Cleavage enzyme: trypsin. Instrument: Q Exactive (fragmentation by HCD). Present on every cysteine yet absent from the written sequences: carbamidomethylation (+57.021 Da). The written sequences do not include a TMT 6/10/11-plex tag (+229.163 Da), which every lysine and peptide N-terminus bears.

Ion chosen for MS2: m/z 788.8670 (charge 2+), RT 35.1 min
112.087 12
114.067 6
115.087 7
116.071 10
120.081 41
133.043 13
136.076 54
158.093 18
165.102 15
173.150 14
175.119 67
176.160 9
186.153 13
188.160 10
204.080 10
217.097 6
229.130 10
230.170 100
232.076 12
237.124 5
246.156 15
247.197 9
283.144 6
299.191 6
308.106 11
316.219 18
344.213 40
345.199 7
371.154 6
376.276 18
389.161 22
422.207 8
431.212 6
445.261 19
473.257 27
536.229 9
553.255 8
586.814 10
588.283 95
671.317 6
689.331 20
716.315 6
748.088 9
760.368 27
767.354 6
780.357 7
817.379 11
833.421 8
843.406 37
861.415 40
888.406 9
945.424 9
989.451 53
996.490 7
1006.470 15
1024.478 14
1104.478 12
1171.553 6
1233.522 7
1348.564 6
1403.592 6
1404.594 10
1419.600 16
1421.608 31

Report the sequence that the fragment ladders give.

Precursor m/z 788.8670 at 2+ works out to 1575.719 Da neutral mass.

With water plus a proton (19.018) as the starting point, the y ladder from the C-terminus reads:
y1 175.119: +156.101 = R
y2 246.156: +71.037 = A
y4 553.255: +307.099 = possibly C(+57.02) + F
y5 716.315: +163.060 = Y
y7 888.406: +172.091 = possibly A + T
y8 989.451: +101.045 = T
y9 1104.478: +115.027 = D
y10 1233.522: +129.044 = E
MH+ - last y ion: 343.20 = N with the terminal +229.16

b ions read from the N-terminal end; the starting point is a proton (1.007):
b1 344.213: +343.206 = N with the terminal +229.16
b2 473.257: +129.044 = E
b3 588.283: +115.026 = D
b4 689.331: +101.048 = T
b5 760.368: +71.037 = A
b6 861.415: +101.047 = T
b7 1024.478: +163.063 = Y
b8 1171.553: +147.075 = F
Gap from the last b ion to MH+ - H2O: 387.16 = an unresolved gap

The complement of y 246.156 lies 160.02 from b 1171.553: C(+57.02)

Peptide matched to the spectrum: NEDTATYFCAR, computed mass 1575.719 Da.

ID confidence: high
Ion assignments:
ion	m/z
immonium R-NH3	112.087
immonium F	120.081
immonium C(cam)	133.043
immonium Y	136.076
y(1)-NH3	158.093
y(1)	175.119
CA-CO internal	204.080
y(2)-NH3	229.130
intact tag	230.170
CA internal	232.076
y(2)	246.156
FC internal	308.106
a(1)	316.219
b(1)	344.213
y(3)-NH3	389.161
a(2)	445.261
b(2)	473.257
y(4)-NH3	536.229
y(4)	553.255
b(3)	588.283
b(4)-H2O	671.317
b(4)	689.331
y(5)	716.315
b(5)	760.368
p-NH3²⁺	780.357
a(6)	833.421
b(6)-H2O	843.406
b(6)	861.415
y(7)	888.406
y(8)	989.451
a(7)	996.490
b(7)-H2O	1006.470
b(7)	1024.478
y(9)	1104.478
b(8)	1171.553
y(10)	1233.522